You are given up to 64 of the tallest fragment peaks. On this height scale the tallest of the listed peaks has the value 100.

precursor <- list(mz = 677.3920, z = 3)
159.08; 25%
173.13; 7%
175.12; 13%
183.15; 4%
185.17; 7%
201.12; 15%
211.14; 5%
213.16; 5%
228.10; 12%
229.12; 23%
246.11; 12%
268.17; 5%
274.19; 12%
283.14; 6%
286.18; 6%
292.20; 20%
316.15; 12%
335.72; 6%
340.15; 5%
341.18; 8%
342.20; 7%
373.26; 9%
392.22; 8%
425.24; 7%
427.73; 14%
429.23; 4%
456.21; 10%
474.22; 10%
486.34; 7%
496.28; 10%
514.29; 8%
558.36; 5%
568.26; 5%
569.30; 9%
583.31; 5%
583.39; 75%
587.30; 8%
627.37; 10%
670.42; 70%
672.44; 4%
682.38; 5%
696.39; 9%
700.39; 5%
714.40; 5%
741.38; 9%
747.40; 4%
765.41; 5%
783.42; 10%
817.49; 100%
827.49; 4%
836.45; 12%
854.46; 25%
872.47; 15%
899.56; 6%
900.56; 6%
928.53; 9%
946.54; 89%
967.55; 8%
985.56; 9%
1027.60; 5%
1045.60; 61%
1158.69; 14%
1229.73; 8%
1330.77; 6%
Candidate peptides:
- SASIDILTAIVEFSPLVVR (high)
Mass error: +4.0 ppm
Intensity explained: 85%
Bond coverage: 16 of 18
Organism: Drosophila melanogaster
Observed mass: 2029.154 Da
Peak labels:
159.08; 25% = b2
173.13; 7% = SI-CO internal
175.12; 13% = y1
183.15; 4% = PL-CO internal
185.17; 7% = IV-CO internal
201.12; 15% = SI internal
211.14; 5% = PL internal
213.16; 5% = IV internal
228.10; 12% = b3-H2O
229.12; 23% = ID internal
246.11; 12% = b3
268.17; 5% = LTA-H2O internal
274.19; 12% = y2
283.14; 6% = ?
286.18; 6% = LTA internal
292.20; 20% = y5^2+
316.15; 12% = SID internal
335.72; 6% = y6^2+
340.15; 5% = ?
341.18; 8% = b4-H2O
342.20; 7% = IDI internal
373.26; 9% = y3
392.22; 8% = ?
425.24; 7% = ?
427.73; 14% = ?
429.23; 4% = SIDI internal
456.21; 10% = b5-H2O
474.22; 10% = b5
486.34; 7% = y4
496.28; 10% = ?
514.29; 8% = ?
558.36; 5% = ?
568.26; 5% = ?
569.30; 9% = b6-H2O
583.31; 5% = ?
583.39; 75% = y5
587.30; 8% = b6
627.37; 10% = ?
670.42; 70% = y6
672.44; 4% = ?
682.38; 5% = b7-H2O
696.39; 9% = ?
700.39; 5% = b7
714.40; 5% = ?
741.38; 9% = ?
747.40; 4% = ?
765.41; 5% = ?
783.42; 10% = b8-H2O
817.49; 100% = y7
827.49; 4% = y15-H2O^2+
836.45; 12% = ?
854.46; 25% = b9-H2O
872.47; 15% = b9
899.56; 6% = ?
900.56; 6% = ?
928.53; 9% = y8-H2O
946.54; 89% = y8
967.55; 8% = b10-H2O
985.56; 9% = b10
1027.60; 5% = y9-H2O
1045.60; 61% = y9
1158.69; 14% = y10
1229.73; 8% = y11
1330.77; 6% = y12

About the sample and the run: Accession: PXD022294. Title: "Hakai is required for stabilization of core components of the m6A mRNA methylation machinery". The material is from Drosophila melanogaster. Digested with trypsin. The instrument in this experiment was Q Exactive Plus; ions were fragmented by HCD.